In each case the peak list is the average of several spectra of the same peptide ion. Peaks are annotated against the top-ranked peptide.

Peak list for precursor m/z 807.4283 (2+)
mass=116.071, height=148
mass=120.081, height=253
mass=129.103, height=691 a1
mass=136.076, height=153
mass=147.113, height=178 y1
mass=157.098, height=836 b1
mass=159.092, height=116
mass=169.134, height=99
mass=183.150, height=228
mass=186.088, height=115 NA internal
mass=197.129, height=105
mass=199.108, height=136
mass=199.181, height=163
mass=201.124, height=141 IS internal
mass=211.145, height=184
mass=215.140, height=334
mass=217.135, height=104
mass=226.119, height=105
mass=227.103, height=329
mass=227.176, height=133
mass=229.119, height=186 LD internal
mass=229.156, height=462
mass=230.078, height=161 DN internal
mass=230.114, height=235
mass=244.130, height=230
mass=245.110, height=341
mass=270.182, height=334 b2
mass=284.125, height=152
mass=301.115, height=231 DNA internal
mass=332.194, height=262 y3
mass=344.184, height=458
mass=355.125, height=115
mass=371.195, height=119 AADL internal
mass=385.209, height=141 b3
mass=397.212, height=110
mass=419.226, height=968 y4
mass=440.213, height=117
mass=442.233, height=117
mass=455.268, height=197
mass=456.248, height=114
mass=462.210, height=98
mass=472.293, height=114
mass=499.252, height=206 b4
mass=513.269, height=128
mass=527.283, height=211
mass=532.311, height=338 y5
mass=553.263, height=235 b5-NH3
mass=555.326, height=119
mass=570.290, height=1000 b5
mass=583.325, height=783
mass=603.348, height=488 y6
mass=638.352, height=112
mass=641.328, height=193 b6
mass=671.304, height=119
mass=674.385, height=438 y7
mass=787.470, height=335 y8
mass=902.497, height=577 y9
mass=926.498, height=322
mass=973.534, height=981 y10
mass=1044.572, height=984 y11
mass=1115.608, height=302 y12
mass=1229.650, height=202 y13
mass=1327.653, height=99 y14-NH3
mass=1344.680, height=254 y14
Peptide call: [Carbamyl]-LLDNAAADLAAISGQK
Estimated confidence: high
Mods: carbamylation on the N-terminus | Chemical formula: C68H116N20O25 | Calculated mass: 1612.8420 Da | Matched intensity: 60% | Bonds covered: 14 of 15 | Protein match: Large ribosomal subunit protein uL5 (rplE, P62399) | Position in protein: 49-64 | Protein's organism: Escherichia coli

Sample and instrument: organism=Escherichia coli. How were the ions fragmented? By HCD.